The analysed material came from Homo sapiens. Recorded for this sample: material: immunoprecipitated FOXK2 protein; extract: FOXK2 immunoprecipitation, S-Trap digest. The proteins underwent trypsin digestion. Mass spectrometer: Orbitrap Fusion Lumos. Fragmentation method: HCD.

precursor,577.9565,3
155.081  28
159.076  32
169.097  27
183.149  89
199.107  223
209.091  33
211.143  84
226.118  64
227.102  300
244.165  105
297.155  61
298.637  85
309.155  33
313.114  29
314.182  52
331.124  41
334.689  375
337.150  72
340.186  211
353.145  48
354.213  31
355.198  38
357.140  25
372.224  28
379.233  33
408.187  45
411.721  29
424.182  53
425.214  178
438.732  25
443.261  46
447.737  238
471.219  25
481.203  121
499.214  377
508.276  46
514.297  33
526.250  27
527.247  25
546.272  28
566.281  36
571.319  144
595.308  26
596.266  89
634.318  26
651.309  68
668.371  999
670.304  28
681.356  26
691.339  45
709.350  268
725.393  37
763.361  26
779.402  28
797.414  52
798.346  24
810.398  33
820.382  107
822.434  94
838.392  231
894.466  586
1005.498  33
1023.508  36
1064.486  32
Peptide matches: {"[+57.0215]-EGSPAPLEPEPGAAQPK": "leaning, 70%", "E[+57.0215]GSPAPLEPEPGAAQPK": "doubtful, 5%"}
Neutral mass: 1730.848 Da
Peak identities for the first candidate: 155.081 int PG, 159.076 a1, 169.097 int PA, 183.149 int PL-CO, 199.107 int EP-CO, 209.091 int EP-H2O, 211.143 int PL, 226.118 int QP, 227.102 int EP, 244.165 y2, 297.155 int AQP, 313.114 b3-H2O, 331.124 b3, 334.689 y7++, 340.186 int PLE, 354.213 y3-H2O, 355.198 y3-NH3, 372.224 y3, 379.233 int PAPL, 425.214 int PGAAQ, 438.732 y9-H2O++, 443.261 y4, 447.737 y9++, 471.219 a5, 481.203 b5-H2O, 499.214 b5, 508.276 int PAPLE, 514.297 y5, 566.281 int PLEPE, 571.319 y6, 596.266 b6, 668.371 y7, 681.356 a7, 691.339 b7-H2O, 709.350 b7, 779.402 y8-H2O, 797.414 y8, 810.398 a8, 820.382 b8-H2O, 838.392 b8, 894.466 y9, 1005.498 y10-H2O, 1023.508 y10, 1064.486 b10